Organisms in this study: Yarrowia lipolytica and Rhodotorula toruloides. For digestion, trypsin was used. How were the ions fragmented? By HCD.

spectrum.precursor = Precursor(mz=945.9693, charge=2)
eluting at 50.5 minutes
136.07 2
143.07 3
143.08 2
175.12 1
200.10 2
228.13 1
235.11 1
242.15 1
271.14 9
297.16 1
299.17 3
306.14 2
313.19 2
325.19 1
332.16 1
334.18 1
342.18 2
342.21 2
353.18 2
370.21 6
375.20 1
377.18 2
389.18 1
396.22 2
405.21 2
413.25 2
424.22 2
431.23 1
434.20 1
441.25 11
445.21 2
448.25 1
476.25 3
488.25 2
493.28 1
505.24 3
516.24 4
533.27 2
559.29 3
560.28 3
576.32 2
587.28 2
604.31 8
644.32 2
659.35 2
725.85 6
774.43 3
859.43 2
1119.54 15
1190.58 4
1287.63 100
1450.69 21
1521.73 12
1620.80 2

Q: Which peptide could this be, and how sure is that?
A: AAQVAYPAPYAENAVAER [99%]

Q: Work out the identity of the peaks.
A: 136.07 (imm. Y); 143.08 (b2); 175.12 (y1); 200.10 (AQ internal); 228.13 (QV internal); 235.11 (AY internal); 242.15 (AVA internal); 271.14 (b3); 299.17 (AQV internal); 332.16 (AYP internal); 334.18 (VAY internal); 342.21 (a4); 353.18 (b4-NH3); 370.21 (b4); 375.20 (y3); 413.25 (a5); 424.22 (b5-NH3); 431.23 (VAYP internal); 441.25 (b5); 560.28 (y10(2+)); 576.32 (a6); 587.28 (b6-NH3); 604.31 (b6); 644.32 (y12(2+)); 659.35 (y6); 725.85 (y13(2+)); 859.43 (y8); 1119.54 (y10); 1190.58 (y11); 1287.63 (y12); 1450.69 (y13); 1521.73 (y14); 1620.80 (y15)

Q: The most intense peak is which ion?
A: At m/z 1287.63 the ion is y12, which denotes the last 12 residues (PAPYAENAVAER), charge 1+.

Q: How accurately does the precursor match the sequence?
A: The calculated m/z equals 945.9709; accordingly, the error equals -1.7 ppm.